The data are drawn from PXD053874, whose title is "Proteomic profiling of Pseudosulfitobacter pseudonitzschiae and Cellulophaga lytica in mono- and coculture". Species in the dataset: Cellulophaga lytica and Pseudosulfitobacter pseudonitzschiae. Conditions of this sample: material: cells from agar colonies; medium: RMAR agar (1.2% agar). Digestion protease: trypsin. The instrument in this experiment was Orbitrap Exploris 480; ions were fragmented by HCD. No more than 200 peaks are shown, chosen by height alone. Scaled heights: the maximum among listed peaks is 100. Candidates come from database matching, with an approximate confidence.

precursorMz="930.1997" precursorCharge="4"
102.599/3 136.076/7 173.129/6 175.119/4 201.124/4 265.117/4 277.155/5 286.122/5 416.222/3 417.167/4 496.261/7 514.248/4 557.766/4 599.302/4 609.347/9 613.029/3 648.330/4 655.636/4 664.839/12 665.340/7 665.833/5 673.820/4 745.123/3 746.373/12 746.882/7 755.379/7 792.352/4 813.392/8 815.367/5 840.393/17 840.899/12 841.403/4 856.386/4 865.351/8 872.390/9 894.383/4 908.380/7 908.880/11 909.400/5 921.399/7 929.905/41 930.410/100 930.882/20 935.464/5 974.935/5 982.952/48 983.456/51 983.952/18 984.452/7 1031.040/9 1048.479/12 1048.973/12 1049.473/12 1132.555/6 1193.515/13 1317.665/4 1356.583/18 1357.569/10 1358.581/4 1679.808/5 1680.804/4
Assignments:
imm(Y)	136.08
y(1)	175.12
int(TY)	265.12
int(YL)	277.16
int(MPG)	286.12
int(MPGM)	417.17
int(PGMPL)	496.26
y(4)	514.25
b(10)-18^2	557.77
int(PGMPLI)	609.35
y(17)^3	655.64
b(12)-18^2	664.84
b(12)-18^2 M+1	665.34
b(13)-18^2	746.37
b(13)^2	755.38
y(6)	792.35
b(7)	813.39
y(14)^2	840.39
y(14)^2 M+1	840.90
y(14)^2 M+2	841.40
y(7)	921.40
y(17)^2	982.95
y(17)^2 M+1	983.46
y(17)^2 M+2	983.95
y(17)^2 M+3	984.45
y(18)^2	1048.48
y(18)^2 M+1	1048.97
y(18)^2 M+2	1049.47
b(10)	1132.56
y(10)	1193.52
y(11)	1356.58
y(14)	1679.81
y(14) M+1	1680.80
ID: MPNNKEVFTALTYLMPGMPLIYSGQEYDMAHR [90%]
Modifications: none | Monoisotopic mass: 3716.7500 Da | Cleavages seen: 12 of 31 | Source protein: Alpha amylase catalytic region (Celly_2422, F0RHH3) | Taxon: Cellulophaga lytica | Precursor neutral mass: 3716.770 Da | Residues whose order the peaks leave open: M1-V7, F8-A10, L11-Y13, P16-M18, P19-I21, S23-Q25, Y27-D28, M29-H31